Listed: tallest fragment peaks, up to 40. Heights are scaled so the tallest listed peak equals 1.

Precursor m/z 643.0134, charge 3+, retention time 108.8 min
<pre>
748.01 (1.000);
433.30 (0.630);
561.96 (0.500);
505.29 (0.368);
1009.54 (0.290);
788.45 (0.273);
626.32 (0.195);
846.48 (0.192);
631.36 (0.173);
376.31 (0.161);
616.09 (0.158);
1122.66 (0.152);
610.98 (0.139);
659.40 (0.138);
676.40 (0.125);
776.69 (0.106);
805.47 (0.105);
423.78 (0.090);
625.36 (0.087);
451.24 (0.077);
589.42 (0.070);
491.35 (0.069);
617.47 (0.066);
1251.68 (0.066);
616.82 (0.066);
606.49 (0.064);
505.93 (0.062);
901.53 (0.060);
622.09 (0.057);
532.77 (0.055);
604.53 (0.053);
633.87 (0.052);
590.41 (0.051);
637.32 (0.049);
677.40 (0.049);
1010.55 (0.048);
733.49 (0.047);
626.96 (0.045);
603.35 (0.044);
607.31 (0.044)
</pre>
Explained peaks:
y1 376.31
b5(2+) 423.78
y2 433.30
b6(2+) 505.29
b7(2+) 561.96
b8-H2O(2+) 617.47
b8(2+) 626.32
y4-NH3 659.40
y4 676.40
y4+i 677.40
b4 733.49
b10(2+) 748.01
b11(2+) 776.69
y5-NH3 788.45
y5 805.47
b5 846.48
y6-NH3 901.53
b6 1009.54
b6+i 1010.55
b7 1122.66
b8 1251.68
What it could be:
* [TMT6plex]-EM[Oxidation]LNLYIENEGK[TMT6plex] | very high, 99%
Cleavages seen: 7 of 11 | Species: Homo sapiens | Order taken from the database: E1-N4, N9-E10

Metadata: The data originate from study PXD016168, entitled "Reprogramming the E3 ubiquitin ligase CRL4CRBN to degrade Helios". The sample material stems from Homo sapiens. Urea lysis, reduction/alkylation, methanol/chloroform precipitation, LysC/trypsin digestion, TMT 11-plex labelling, high-pH reversed-phase fractionation into 24 pooled fractions; nanoLC 190 min gradient on Orbitrap Fusion Lumos. Sample conditions: run type: fraction series; strain: Jurkat; material: cells; health: T-cell acute lymphoblastic leukemia cell line; time: 4 hours; tmt channels: vehicle (DMSO) x3, ALV1 1 µM, ALV2 1 µM; fraction: 8. Digested with trypsin. MS/MS on Orbitrap Fusion Lumos, fragmentation by CID. Fragment masses are of low resolution, good to about 0.5 m/z.